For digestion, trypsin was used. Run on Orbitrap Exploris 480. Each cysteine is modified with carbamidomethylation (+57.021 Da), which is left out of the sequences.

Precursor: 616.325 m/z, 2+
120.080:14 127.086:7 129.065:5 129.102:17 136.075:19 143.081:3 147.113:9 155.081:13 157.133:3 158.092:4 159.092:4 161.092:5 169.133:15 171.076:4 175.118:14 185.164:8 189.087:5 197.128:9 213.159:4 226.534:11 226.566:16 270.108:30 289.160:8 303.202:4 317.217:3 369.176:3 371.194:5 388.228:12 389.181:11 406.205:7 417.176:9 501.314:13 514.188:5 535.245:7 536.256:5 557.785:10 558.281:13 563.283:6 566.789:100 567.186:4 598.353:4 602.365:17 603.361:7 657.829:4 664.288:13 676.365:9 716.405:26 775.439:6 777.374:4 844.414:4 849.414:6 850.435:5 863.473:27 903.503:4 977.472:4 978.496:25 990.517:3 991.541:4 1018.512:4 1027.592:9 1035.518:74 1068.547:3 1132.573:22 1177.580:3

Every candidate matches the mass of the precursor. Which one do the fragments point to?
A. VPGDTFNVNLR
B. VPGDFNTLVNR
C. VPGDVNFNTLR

The answer is VPGDFNTLVNR, option B. Counting the matched b and y ions gives 9 for A, 14 for B and 8 for C.

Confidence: 0.99
Fragment matches: immonium F at 120.08, PG-CO internal at 127.09, PG internal at 155.08, y1-NH3 at 158.09, a2 at 169.13, y1 at 175.12, LV-CO internal at 185.16, b2 at 197.13, LV internal at 213.16, PGD internal at 270.11, y2 at 289.16, b4 at 369.18, y3 at 388.23, PGDF internal at 417.18, y4 at 501.31, y10-H2O 2+ at 557.79, y10-NH3 2+ at 558.28, y10 2+ at 566.79, y5 at 602.37, y6 at 716.41, b8 at 844.41, y7 at 863.47, y8 at 978.50, y9 at 1035.52, y10 at 1132.57